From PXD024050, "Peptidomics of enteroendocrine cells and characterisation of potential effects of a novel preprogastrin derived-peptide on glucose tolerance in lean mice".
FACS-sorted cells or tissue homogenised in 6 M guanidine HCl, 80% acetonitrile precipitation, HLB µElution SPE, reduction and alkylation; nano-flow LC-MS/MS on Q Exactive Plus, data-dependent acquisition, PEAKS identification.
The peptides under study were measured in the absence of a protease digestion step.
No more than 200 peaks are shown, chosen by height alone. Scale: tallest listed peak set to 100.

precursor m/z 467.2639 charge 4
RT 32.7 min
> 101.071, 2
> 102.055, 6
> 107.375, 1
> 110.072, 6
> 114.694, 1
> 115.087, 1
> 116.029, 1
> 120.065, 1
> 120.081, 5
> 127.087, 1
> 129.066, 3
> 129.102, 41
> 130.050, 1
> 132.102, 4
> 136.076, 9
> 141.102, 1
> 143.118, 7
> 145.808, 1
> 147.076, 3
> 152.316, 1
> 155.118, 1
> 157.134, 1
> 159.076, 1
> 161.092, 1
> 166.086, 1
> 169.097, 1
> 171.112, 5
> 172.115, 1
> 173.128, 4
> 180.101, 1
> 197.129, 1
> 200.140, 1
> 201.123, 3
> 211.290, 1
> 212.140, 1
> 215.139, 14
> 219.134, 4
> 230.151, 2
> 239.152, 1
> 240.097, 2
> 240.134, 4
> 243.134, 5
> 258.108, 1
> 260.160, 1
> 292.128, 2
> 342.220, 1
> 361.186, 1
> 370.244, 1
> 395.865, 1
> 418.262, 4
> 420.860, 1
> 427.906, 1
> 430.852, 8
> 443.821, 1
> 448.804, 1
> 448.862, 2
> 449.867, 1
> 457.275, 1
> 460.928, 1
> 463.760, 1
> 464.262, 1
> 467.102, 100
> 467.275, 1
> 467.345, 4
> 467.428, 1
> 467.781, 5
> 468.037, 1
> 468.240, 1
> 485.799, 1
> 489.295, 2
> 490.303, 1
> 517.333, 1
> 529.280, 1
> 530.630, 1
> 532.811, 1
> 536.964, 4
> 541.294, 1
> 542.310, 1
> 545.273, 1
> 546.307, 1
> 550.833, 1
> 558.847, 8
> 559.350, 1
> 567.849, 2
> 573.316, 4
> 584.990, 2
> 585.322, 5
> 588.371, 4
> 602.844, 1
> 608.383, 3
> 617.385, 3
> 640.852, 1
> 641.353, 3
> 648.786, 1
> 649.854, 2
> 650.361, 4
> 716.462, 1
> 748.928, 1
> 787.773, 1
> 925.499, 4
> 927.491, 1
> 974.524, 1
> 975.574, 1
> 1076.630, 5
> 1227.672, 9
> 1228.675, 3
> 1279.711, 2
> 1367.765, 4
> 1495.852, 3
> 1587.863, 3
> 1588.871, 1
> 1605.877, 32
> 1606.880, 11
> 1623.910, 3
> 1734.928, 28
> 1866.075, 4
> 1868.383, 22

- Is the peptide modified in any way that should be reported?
  Negative.

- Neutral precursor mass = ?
  1865.026 Da, calculated as (m/z − 1.00728) × 4.

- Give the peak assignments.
  y1 +L at 132.10 | y2 +S at 219.13 | y4 +KA at 418.26 | y6 +GL at 588.37 | y7 +K at 716.46 | y10 +SAT at 975.57 | y11 +T at 1076.63 | y12(2+) +Q at 602.84 | y13 +Y at 1367.77 | y14 +K at 1495.85 | y15 +Q at 1623.91 | y16(3+) +E at 584.99 | b2 +LE at 243.13 | b16 at 1734.93 | y2-18 at 201.12 | y15-18 at 1605.88 | a2 at 215.14 | GLKA internal at 370.24 | Q immonium at 101.07 | E immonium at 102.06 | Y immonium at 136.08 | y15-18 M+1 at 1606.88

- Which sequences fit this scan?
  1) LEQKYQTSATKGLKASL [0.99]